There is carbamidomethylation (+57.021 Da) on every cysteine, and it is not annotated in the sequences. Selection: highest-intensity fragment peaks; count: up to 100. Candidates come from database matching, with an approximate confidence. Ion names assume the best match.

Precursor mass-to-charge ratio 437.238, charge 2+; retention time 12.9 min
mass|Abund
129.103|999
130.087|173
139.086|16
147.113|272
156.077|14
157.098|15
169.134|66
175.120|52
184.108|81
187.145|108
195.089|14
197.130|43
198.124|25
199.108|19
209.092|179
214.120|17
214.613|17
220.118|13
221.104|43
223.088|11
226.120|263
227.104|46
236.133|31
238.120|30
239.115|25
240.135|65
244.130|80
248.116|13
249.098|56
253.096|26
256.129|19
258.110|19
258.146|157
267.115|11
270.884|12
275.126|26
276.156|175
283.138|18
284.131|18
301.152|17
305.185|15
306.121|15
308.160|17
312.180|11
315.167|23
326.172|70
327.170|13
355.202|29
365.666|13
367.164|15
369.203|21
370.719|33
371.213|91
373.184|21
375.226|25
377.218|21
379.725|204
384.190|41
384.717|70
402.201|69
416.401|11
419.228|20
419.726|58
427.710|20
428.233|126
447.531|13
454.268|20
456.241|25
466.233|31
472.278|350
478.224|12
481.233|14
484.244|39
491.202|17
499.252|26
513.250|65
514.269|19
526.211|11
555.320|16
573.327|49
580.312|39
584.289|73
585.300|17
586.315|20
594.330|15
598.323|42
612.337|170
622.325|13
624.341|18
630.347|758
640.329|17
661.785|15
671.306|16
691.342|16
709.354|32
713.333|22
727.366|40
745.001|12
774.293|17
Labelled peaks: {"147.113": "y1 +K", "276.156": "y2 +E", "375.226": "y3 +V", "472.278": "y4 +P", "573.327": "y5 +T", "630.347": "y6 +G", "379.725": "y7++ +K", "244.130": "b2 +DK", "301.152": "b3 +G", "402.201": "b4 +T", "499.252": "b5 +P", "598.323": "b6 +V", "727.366": "b7 +E", "129.103": "y1-H2O", "130.087": "y1-NH3", "258.146": "y2-H2O", "454.268": "y4-H2O", "555.320": "y5-H2O", "612.337": "y6-H2O", "370.719": "y7-H2O++", "371.213": "y7-NH3++", "226.120": "b2-H2O", "227.104": "b2-NH3", "283.138": "b3-H2O", "384.190": "b4-H2O", "580.312": "b6-H2O", "709.354": "b7-H2O", "428.233": "p-H2O++", "169.134": "internal-PV-CO", "197.130": "internal-PV", "199.108": "internal-TP", "238.120": "internal-GTP-H2O", "256.129": "internal-GTP", "308.160": "internal-PVE-H2O", "326.172": "internal-PVE", "355.202": "internal-GTPV"}
Assignment: DKGTPVEK
Confidence in the match: high, 99%
Next best: -
Mods: none; Chemical formula: C37H64N10O14; Theoretical neutral mass: 872.4603 Da; Backbone bonds with an ion: 7 of 7; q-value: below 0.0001; Neutral mass: 872.461 Da; Order not fixed by the main ion series: none

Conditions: Taxon: Dicentrarchus labrax. Sample conditions: material: blood serum. Proteins were proteolysed with trypsin. What were the spectra measured on? Orbitrap Exploris 480.